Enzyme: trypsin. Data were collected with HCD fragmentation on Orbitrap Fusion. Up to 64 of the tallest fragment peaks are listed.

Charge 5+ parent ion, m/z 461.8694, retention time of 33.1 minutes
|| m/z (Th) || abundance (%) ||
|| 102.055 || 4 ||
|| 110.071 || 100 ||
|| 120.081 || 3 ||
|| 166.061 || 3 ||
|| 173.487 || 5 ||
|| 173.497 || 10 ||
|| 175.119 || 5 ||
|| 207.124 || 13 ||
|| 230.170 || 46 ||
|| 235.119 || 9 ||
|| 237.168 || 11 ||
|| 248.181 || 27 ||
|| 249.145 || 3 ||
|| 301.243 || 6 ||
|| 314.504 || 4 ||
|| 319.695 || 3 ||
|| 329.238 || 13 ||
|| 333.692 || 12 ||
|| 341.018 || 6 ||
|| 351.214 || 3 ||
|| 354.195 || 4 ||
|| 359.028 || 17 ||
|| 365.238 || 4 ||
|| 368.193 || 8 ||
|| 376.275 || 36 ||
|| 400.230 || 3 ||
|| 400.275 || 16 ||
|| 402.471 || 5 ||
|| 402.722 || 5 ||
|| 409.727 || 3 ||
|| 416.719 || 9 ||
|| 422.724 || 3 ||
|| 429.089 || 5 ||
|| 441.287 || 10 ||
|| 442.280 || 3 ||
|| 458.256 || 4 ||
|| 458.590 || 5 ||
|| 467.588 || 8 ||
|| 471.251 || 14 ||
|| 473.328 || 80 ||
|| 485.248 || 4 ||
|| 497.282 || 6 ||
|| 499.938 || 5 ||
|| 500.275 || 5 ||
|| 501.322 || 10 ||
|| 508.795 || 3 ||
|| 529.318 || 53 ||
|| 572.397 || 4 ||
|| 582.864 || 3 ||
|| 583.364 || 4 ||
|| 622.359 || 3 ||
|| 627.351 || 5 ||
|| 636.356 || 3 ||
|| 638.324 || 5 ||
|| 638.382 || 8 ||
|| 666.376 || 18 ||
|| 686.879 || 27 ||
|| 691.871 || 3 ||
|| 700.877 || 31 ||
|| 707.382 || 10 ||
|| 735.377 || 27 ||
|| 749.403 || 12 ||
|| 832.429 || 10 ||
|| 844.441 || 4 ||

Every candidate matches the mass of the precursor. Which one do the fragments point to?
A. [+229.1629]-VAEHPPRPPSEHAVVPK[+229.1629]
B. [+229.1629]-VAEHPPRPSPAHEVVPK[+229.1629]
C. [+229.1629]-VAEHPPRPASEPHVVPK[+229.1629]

Best fit: C
b and y ions matched to peaks: 10 for A, 10 for B and 15 for C.

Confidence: very high, 99%
Assignments:
- immonium E, 102.055
- immonium H, 110.071
- HP-CO internal, 207.124
- tag ion, 230.170
- HP internal, 235.119
- y2++, 237.168
- a1, 301.243
- b1, 329.238
- b4++, 333.692
- PPR internal, 351.214
- y1, 376.275
- b2, 400.275
- b11+++, 467.588
- y2, 473.328
- b12+++, 499.938
- b12+++ 13C, 500.275
- a3, 501.322
- b7++, 508.795
- b3, 529.318
- y3, 572.397
- b10-H2O++, 627.351
- b10++, 636.356
- PRPASE internal, 638.324
- a4, 638.382
- b4, 666.376
- b11-H2O++, 691.871
- b11++, 700.877
- b12++, 749.403